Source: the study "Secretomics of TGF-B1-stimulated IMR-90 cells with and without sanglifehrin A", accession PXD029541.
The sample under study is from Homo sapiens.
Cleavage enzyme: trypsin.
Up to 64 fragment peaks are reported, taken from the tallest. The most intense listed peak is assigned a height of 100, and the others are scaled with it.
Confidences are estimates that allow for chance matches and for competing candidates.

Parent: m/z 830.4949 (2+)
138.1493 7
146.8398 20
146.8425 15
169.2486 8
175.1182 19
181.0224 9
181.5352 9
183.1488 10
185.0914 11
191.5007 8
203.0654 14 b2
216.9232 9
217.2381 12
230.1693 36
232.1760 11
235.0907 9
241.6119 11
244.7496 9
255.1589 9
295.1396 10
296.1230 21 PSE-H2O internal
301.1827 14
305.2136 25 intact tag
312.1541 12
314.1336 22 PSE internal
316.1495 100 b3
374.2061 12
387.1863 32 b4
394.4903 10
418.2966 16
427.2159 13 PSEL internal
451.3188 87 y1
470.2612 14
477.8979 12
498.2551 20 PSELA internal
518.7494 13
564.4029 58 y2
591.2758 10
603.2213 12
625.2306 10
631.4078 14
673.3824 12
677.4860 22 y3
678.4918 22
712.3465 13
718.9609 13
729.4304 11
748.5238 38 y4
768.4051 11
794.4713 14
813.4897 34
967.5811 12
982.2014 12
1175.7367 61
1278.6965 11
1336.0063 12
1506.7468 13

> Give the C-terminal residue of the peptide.
That is lysine (K).

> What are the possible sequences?
* SDLAVPSELALLK[TMTpro] (99%)

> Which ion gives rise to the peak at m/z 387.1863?
m/z 387.1863 = b4; the first 4 residues (SDLA), charge 1+.